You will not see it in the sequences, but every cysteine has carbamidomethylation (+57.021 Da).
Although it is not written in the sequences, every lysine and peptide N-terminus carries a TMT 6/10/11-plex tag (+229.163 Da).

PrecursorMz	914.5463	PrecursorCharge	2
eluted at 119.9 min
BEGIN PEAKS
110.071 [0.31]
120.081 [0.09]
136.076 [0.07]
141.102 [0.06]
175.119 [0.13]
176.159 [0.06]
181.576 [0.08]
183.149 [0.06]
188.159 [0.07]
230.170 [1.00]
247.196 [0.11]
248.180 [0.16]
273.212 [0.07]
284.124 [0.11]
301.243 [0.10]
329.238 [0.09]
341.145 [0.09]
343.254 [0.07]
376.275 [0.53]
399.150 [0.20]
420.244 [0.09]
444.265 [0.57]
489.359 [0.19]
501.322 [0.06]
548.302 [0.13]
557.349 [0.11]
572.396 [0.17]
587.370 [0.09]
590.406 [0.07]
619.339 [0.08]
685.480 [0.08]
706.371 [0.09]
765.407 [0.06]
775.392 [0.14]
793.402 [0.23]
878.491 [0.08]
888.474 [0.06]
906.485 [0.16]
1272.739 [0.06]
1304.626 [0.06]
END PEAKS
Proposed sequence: VDIPENVEITLK [0.99]
Modifications: only the fixed ones
Elemental formula: C77[13C]8H144N16[15N]2O25
Calculated mass: 1827.0759 Da
Error: +1.2 ppm
Intensity explained: 50%
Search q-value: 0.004
Specificity: one end was not made by the enzyme
Order not shown by the fragments: P4-I9
Peak identities:
376.275,y1
489.359,y2
590.406,y3
329.238,b1
444.265,b2
557.349,b3
572.396,y3-H2O
685.480,y4-H2O
301.243,a1
341.145,int(PEN)
230.170,whole tag

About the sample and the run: Source organism: Mus musculus. Sample conditions: strain: C57BL/6J background; material: hippocampus; time: postnatal day 20; extract: total proteome (phospho-enrichment flow-through), high-pH reversed-phase fraction; tmt mix: 5 control and 5 Ndr1/2 double knockout hippocampi; fraction: high-pH fraction 4. Proteolysis: trypsin. Which instrument and fragmentation? Orbitrap Eclipse and HCD.